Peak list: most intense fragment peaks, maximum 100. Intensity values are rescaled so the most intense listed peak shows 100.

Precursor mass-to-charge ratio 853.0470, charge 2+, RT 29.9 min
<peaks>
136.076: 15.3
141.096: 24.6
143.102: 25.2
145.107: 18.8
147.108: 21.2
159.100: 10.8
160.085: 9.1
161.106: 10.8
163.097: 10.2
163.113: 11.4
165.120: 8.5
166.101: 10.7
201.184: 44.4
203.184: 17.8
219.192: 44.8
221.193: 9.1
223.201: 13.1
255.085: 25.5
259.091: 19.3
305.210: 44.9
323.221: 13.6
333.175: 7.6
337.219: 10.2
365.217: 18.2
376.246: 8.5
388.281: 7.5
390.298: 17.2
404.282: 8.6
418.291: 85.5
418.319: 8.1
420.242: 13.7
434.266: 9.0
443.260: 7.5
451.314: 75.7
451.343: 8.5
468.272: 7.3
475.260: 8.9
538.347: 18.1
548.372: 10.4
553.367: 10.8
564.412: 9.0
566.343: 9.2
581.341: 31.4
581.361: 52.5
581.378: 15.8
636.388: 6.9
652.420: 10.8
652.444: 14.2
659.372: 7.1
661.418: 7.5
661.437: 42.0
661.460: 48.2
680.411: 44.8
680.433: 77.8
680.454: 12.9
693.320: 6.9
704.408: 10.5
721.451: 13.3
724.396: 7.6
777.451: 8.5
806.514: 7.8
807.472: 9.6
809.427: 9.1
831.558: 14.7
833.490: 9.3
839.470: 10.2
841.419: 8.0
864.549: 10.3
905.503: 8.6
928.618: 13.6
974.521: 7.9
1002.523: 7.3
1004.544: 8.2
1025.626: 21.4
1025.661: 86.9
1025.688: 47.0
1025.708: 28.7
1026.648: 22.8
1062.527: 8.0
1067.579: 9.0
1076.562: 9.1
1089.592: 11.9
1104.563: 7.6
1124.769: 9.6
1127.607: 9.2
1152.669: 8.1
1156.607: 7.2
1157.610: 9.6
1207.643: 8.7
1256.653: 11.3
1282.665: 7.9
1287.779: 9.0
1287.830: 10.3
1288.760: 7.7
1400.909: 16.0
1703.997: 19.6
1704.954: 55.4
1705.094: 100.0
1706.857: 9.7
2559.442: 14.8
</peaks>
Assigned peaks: 1705.09 (p) | 1025.66 (y7) | 418.29 (b1) | 680.43 (b3) | 451.31 (y1) | 581.36 (b2) | 661.46 (y3) | 1026.65 (b7-H2O) | 365.22 (internal-PPGI) | 390.30 (a1) | 136.08 (imm(Y)) | 831.56 (y5) | 652.44 (a3) | 928.62 (y6) | 553.37 (a2) | 1287.78 (y9) | 564.41 (y2)
Possible sequences:
1. [+304.2054]-IYVPPGIPLK[+304.2054], probability 99%
Chemical formula: C69[13C]14H137N17[15N]2O18; Monoisotopic mass: 1704.0799 Da; Intensity explained: 36%; Backbone bonds with an ion: 8 of 9; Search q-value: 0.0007; Measured neutral mass: 1704.079 Da; Order not fixed by the main ion series: G6-I7

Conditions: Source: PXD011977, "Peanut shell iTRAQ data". The sample is from Arachis hypogaea. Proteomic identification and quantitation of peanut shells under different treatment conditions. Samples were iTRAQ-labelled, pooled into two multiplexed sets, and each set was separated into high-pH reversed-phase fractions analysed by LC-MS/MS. Recorded for this sample: run type: fraction series; material: shell; extract: high-pH reversed-phase peptide fraction; itraq channels: mixed treatment conditions. Proteolysis: trypsin. What were the spectra measured on? TripleTOF 5600.